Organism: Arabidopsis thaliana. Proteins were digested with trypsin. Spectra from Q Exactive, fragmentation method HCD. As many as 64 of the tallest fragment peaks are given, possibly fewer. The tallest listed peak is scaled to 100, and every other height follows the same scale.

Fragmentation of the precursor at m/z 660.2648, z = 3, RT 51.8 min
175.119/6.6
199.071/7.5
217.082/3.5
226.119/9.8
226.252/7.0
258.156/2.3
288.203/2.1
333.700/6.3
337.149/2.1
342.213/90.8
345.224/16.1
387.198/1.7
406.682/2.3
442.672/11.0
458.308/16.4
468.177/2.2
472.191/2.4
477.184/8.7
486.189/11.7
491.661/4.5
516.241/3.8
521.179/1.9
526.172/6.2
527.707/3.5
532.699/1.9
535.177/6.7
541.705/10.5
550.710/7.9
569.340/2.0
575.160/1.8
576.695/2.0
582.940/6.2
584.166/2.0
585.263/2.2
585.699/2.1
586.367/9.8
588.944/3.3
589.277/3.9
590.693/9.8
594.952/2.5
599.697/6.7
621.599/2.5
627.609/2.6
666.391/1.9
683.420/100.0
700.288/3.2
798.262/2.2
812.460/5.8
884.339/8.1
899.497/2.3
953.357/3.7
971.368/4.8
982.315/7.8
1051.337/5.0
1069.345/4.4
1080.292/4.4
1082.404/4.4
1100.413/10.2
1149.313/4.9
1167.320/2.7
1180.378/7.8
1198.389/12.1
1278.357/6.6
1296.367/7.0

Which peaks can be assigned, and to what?
175.119 (y1 +R), 288.203 (y2 +L), 345.224 (y3 +G), 458.308 (y4 +L), 586.367 (y5 +Q), 683.420 (y6 +P), 342.213 (y6++), 812.460 (y7 +E), 899.497 (y8 +S), 258.156 (b2 +TR), 387.198 (b3 +E), 516.241 (b4 +E), 798.262 (b6 +S(ph)D), 1080.292 (b8 +S(ph)D), 1167.320 (b9 +S), 584.166 (b9++), 1296.367 (b10 +E), 569.340 (y5-NH3), 666.391 (y6-NH3), 333.700 (y6-NH3++), 585.263 (b5-H3PO4), 700.288 (b6-H3PO4), 982.315 (b8-H3PO4), 491.661 (b8-H3PO4++), 1069.345 (b9-H3PO4), 1149.313 (b9-H2O), 535.177 (b9-H3PO4++), 575.160 (b9-H2O++), 1198.389 (b10-H3PO4), 1278.357 (b10-H2O), 599.697 (b10-H3PO4++), 627.609 (precursor-H3PO4+++), 199.071 (internal SE-H2O), 217.082 (internal SE), 226.119 (internal PQ)

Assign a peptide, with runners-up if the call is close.
  TREES(ph)DS(ph)DSEPQLGLR (99%)

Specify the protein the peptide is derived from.
Regulator of Vps4 activity in the MVB pathway protein (ISTL5, F4ITF9), residues 674 to 689 (shared; other genes: 5).

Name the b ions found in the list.
b2, b3, b4, b6, b8, b9 and b10.

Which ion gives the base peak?
Identity of m/z 683.420: y6 - the last 6 residues (PQLGLR), charge 1+.

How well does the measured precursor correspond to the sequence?
Against the calculated m/z of 660.2645, the error is +0.4 ppm.